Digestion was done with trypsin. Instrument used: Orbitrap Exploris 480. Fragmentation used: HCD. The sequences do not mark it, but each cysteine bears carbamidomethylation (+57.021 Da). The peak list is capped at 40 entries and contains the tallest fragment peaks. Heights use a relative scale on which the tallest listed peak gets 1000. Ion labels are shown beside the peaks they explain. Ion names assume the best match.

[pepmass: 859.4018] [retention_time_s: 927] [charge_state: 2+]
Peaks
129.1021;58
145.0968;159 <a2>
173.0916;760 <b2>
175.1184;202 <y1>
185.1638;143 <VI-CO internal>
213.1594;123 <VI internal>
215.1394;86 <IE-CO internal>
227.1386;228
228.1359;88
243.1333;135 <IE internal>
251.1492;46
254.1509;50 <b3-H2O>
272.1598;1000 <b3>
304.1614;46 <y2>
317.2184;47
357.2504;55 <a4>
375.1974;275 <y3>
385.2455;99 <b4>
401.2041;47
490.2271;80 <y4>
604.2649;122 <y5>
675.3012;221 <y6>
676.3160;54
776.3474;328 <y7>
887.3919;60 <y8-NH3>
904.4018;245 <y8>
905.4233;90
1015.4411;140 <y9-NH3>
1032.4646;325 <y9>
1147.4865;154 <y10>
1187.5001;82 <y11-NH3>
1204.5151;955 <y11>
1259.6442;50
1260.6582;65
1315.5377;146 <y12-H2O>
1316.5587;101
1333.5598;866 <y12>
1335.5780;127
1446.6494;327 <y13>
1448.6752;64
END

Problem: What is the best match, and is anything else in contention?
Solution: TAVIEGDQQTANDAER (very high, 99%)

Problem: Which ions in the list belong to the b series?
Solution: b2, b3 and b4.

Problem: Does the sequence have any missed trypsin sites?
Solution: No, none.